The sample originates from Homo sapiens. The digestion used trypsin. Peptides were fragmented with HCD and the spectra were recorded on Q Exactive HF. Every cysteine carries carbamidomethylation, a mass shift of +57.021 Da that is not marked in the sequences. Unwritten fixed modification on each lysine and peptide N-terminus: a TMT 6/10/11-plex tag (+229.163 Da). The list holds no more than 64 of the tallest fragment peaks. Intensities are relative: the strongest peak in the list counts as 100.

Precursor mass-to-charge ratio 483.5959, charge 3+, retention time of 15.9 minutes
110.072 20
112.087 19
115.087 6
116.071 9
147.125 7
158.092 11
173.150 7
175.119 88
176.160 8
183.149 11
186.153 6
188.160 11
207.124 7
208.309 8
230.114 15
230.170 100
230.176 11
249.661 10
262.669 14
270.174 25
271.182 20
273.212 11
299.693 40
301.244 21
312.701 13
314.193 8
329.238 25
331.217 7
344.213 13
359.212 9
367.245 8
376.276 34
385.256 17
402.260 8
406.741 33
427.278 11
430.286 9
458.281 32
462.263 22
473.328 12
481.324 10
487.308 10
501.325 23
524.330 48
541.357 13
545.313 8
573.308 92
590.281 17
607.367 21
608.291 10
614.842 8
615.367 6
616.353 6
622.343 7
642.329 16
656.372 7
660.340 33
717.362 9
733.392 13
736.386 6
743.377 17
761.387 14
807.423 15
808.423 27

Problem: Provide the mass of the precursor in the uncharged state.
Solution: Using (m/z − 1.00728) × 3, the mass is 1447.766 Da.

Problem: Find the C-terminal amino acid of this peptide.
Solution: It is arginine (R).

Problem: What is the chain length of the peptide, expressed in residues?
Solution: Length: 10 residues.

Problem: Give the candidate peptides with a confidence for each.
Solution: VEDSTM[Oxidation]PIRR
Confidence: 99%

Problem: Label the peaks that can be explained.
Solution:
Imm-R-NH3	112.087
y1-NH3	158.092
y1	175.119
whole tag	230.170
y4-NH3++	262.669
y4++	271.182
a1	301.244
y2-NH3	314.193
b1	329.238
y2	331.217
int. PIR	367.245
y3-NH3	427.278
a2	430.286
b2	458.281
parent-CH4SO+++	462.263
y4-NH3	524.330
y4	541.357
a3	545.313
b3	573.308
b4-H2O	642.329
b4	660.340
a5	733.392
b5-H2O	743.377
b5	761.387

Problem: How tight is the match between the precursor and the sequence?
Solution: The calculated m/z is 483.5958, so the error is +0.2 ppm.